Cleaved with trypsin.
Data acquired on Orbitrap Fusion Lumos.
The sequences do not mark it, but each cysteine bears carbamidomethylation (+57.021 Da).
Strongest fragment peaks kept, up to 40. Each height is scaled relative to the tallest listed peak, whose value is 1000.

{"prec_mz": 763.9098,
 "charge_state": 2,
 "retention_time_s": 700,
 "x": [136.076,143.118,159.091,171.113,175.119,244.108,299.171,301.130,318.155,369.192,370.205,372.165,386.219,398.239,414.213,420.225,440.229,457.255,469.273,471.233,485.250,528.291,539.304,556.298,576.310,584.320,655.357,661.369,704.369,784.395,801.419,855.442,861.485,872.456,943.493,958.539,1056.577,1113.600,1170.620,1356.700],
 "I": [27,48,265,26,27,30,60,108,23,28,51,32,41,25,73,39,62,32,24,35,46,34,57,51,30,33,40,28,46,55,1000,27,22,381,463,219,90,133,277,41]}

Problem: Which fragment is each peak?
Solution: a(2) = 143.118, immonium W = 159.091, b(2) = 171.113, y(1) = 175.119, internal WG = 244.108, internal GGLA = 299.171, internal WGG = 301.130, a(4) = 386.219, b(4) = 414.213, b(5) = 471.233, y(6) = 576.310, b(6) = 584.320, b(7) = 655.357, y(8) = 704.369, y(9)-NH3 = 784.395, y(9) = 801.419, y(10) = 872.456, y(11) = 943.493, y(12) = 1056.577, y(13) = 1113.600, y(14) = 1170.620, y(15) = 1356.700

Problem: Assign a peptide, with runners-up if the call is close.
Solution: AVWGGLAAPGASLGSGR - almost certain, 99%

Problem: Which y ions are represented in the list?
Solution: y1, y6, y8, y9, y10, y11, y12, y13, y14 and y15.